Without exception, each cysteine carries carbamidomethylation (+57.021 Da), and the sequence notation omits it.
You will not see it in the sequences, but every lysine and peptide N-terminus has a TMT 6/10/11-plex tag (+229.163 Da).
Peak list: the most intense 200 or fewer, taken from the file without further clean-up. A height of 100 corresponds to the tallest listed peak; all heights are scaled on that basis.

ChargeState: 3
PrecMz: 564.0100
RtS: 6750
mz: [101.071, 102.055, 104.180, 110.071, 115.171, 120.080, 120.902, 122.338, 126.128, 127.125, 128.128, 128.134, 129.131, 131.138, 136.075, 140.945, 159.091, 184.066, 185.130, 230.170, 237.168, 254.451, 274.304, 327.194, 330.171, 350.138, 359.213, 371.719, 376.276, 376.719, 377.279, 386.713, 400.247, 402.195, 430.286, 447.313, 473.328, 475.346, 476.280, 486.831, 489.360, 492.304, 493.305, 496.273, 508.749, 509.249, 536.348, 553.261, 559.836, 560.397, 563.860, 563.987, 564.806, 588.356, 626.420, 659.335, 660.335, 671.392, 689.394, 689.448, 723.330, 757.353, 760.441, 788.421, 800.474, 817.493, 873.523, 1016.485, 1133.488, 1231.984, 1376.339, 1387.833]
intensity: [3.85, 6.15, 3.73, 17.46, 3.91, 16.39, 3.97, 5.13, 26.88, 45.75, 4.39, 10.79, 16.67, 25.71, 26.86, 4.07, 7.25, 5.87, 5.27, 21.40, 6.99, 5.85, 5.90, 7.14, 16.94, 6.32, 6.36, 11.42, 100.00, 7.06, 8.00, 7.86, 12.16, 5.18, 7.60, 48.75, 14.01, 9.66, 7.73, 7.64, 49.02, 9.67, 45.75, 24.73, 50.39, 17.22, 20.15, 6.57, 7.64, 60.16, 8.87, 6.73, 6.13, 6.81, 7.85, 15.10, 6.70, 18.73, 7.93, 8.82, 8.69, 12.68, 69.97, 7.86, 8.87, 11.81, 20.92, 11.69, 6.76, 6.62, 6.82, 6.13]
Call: ISGTTALQEALK
How sure: very strong
Modified residues: only the fixed ones | Chemical formula: C69[13C]8H134N16[15N]2O23 | Error: +0.2 ppm | Backbone bonds with an ion: 7 of 11 | Neutral mass: 1689.008 Da | Residues the ladder does not order: I1-S2, G3-T4, T5-A6, Q8-E9
Assigned peaks:
imm. Q 101.071
imm. E 102.055
reporter ion 126.128
reporter ion 127.125
reporter ion 128.128
reporter ion 128.134
reporter ion 129.131
reporter ion 131.138
internal AL 185.130
whole tag 230.170
y1 376.276
y1 M+1 377.279
y5-H2O^2 400.247
b2 430.286
y2 489.360
y7-H2O^2 492.304
y3 560.397
b4 588.356
b5-H2O 671.392
b6 760.441
y5-NH3 800.474
y5 817.493
b7 873.523

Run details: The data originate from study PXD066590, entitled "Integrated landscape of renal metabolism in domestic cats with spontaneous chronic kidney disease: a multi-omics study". The sample originates from Felis catus. The enzyme used for digestion was trypsin. These spectra were measured on Orbitrap Fusion Lumos.